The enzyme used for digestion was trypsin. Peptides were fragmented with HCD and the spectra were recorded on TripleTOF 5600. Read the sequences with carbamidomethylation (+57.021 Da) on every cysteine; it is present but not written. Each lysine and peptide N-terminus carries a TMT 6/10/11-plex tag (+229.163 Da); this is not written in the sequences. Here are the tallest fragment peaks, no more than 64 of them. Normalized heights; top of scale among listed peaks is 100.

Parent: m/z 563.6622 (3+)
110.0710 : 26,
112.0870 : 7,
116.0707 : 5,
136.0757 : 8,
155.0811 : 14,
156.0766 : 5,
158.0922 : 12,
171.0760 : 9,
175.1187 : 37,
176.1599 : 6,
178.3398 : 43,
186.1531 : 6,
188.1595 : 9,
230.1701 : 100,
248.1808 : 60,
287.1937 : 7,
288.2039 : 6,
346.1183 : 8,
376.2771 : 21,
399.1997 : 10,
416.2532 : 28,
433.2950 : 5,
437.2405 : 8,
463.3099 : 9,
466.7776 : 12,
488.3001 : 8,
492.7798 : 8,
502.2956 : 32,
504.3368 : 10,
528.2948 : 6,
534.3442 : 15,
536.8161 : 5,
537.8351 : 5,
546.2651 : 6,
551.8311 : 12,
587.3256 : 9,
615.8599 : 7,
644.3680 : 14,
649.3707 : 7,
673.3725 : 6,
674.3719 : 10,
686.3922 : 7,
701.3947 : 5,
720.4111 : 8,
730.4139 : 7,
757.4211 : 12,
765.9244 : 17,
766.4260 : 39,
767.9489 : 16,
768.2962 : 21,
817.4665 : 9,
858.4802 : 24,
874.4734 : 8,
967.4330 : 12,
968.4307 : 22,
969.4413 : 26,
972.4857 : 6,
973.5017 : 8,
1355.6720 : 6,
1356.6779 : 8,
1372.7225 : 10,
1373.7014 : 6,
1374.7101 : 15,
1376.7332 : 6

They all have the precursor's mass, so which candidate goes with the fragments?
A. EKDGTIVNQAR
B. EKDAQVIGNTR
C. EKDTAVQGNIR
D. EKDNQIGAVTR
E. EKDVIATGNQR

Final answer: C, EKDTAVQGNIR.

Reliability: 0.99
Assignments: 112.0870 is R-NH3 immonium; 158.0922 is y1-NH3; 175.1187 is y1; 230.1701 is whole tag; 288.2039 is y2; 399.1997 is int(VQGN); 416.2532 is b3²⁺; 466.7776 is b4²⁺; 502.2956 is b5²⁺; 551.8311 is b6²⁺; 587.3256 is y5; 615.8599 is b7²⁺; 644.3680 is b8²⁺; 686.3922 is y6; 701.3947 is b9²⁺; 757.4211 is y7; 858.4802 is y8; 973.5017 is y9